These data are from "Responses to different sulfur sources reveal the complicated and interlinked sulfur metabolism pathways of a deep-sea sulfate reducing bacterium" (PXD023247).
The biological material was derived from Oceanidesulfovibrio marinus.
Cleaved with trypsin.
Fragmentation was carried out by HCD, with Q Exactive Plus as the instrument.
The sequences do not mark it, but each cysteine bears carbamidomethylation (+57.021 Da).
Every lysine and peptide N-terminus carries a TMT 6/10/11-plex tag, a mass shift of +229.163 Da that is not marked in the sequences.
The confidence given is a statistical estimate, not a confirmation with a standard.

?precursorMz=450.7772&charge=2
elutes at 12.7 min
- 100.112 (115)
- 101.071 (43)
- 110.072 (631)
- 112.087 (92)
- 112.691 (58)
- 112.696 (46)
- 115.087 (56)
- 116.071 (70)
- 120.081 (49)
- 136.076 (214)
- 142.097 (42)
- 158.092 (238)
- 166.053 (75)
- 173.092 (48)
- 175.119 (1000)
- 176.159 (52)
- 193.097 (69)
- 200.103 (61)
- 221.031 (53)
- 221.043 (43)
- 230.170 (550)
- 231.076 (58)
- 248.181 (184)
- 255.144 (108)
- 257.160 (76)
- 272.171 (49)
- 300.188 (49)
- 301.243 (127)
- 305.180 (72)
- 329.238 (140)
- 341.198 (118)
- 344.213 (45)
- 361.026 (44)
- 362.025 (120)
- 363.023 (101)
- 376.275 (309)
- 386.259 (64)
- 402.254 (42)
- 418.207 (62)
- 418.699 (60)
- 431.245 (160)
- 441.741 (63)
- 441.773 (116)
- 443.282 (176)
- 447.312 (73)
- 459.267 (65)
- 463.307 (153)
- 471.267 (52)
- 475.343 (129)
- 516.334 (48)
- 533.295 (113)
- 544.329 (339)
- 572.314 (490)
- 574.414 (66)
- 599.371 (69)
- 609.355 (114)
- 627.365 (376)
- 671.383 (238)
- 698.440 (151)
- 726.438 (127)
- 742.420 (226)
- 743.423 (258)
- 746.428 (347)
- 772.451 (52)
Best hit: VGGPSVR (prob. 0.90)
Mods: only the fixed ones | Molecular formula: C36[13C]4H70N11[15N]O11 | Share of listed intensity explained: 41% | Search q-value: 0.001 | Residues whose order the peaks leave open: P4-S5
Peak labels:
- 100.112 (115) (none)
- 101.071 (43) (none)
- 110.072 (631) (none)
- 112.087 (92) (immonium R-NH3)
- 112.691 (58) (none)
- 112.696 (46) (none)
- 115.087 (56) (none)
- 116.071 (70) (none)
- 120.081 (49) (none)
- 136.076 (214) (none)
- 142.097 (42) (none)
- 158.092 (238) (y1-NH3)
- 166.053 (75) (none)
- 173.092 (48) (none)
- 175.119 (1000) (y1)
- 176.159 (52) (none)
- 193.097 (69) (none)
- 200.103 (61) (none)
- 221.031 (53) (none)
- 221.043 (43) (none)
- 230.170 (550) (whole tag)
- 231.076 (58) (none)
- 248.181 (184) (none)
- 255.144 (108) (none)
- 257.160 (76) (y2-NH3)
- 272.171 (49) (none)
- 300.188 (49) (none)
- 301.243 (127) (a1)
- 305.180 (72) (none)
- 329.238 (140) (b1)
- 341.198 (118) (none)
- 344.213 (45) (none)
- 361.026 (44) (none)
- 362.025 (120) (none)
- 363.023 (101) (none)
- 376.275 (309) (none)
- 386.259 (64) (b2)
- 402.254 (42) (none)
- 418.207 (62) (none)
- 418.699 (60) (none)
- 431.245 (160) (none)
- 441.741 (63) (none)
- 441.773 (116) (parent-H2O^2)
- 443.282 (176) (b3)
- 447.312 (73) (none)
- 459.267 (65) (none)
- 463.307 (153) (none)
- 471.267 (52) (none)
- 475.343 (129) (none)
- 516.334 (48) (none)
- 533.295 (113) (none)
- 544.329 (339) (none)
- 572.314 (490) (y6)
- 574.414 (66) (none)
- 599.371 (69) (a5)
- 609.355 (114) (b5-H2O)
- 627.365 (376) (b5)
- 671.383 (238) (none)
- 698.440 (151) (a6)
- 726.438 (127) (b6)
- 742.420 (226) (none)
- 743.423 (258) (none)
- 746.428 (347) (none)
- 772.451 (52) (none)